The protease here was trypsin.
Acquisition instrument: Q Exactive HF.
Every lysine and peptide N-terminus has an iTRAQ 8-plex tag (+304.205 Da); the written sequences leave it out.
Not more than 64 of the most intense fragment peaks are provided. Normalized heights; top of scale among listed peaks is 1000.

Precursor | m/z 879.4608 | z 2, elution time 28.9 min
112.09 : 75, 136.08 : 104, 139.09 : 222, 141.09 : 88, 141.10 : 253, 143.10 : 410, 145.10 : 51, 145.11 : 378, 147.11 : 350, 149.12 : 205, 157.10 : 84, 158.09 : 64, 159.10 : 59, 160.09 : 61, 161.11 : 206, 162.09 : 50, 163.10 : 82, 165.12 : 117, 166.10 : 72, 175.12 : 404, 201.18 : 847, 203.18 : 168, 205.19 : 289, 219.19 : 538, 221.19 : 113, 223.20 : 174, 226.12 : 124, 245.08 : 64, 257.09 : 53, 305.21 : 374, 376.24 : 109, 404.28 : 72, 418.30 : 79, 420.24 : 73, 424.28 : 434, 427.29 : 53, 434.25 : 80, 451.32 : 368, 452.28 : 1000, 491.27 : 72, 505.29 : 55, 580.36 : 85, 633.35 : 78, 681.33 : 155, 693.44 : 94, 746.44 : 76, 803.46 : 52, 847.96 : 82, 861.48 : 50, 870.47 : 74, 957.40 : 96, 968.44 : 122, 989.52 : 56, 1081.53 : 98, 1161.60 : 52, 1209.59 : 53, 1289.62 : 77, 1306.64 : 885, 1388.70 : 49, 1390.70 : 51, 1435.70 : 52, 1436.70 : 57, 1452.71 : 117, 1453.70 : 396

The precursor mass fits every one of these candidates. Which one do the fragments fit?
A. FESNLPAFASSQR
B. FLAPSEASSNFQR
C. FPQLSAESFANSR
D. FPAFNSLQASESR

Answer: C

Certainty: 0.99
Peak identities: 175.12: y1; 681.33: y6; 968.44: y9; 1081.53: y10; 1209.59: y11; 1306.64: y12; 452.28: b1; 158.09: y1-17; 1289.62: y12-17; 424.28: a1; 112.09: immonium R-17